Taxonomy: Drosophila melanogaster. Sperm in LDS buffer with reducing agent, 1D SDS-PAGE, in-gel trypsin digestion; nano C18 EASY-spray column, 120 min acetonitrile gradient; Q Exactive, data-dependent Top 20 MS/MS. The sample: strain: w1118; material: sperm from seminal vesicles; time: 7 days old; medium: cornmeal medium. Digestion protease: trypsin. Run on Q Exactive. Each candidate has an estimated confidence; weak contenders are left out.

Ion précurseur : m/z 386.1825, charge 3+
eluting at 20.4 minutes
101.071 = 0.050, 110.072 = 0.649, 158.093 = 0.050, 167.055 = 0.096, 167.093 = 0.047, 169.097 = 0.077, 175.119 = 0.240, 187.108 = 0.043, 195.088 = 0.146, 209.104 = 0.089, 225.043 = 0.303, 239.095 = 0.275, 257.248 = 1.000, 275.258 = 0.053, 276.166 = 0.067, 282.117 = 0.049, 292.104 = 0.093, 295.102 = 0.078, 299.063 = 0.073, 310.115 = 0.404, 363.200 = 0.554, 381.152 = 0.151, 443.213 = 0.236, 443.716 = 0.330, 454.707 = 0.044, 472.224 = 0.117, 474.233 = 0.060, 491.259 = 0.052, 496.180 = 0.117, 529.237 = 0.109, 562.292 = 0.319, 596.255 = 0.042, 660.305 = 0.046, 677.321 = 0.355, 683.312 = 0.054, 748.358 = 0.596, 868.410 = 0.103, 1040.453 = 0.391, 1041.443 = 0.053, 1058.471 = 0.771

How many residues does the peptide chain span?
Its length is 11 residues.

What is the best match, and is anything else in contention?
1. VDGHADAQSTR	high

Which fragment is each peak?
ion	m/z
y1	175.119
y2	276.166
y3	363.200
y4	491.259
y5	562.292
y6	677.321
y7	748.358
y8^2	443.213
y10^2	529.237
y1-17	158.093
y4-17	474.233
a2	187.108
internal GH-28	167.093
internal GH	195.088
internal HA	209.104
internal DGH	310.115
internal DGHA	381.152
imm. Q	101.071
imm. H	110.072

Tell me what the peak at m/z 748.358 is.
The peak at m/z 748.358 is the ion y7, which here means the last 7 residues (ADAQSTR), charge 1+.

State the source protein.
Terribly reduced optic lobes, isoform BD (trol, A0ACD4DAU3), residues 2826 to 2836.

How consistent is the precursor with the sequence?
That is an error of -1.0 ppm, since the calculated m/z is 386.1829.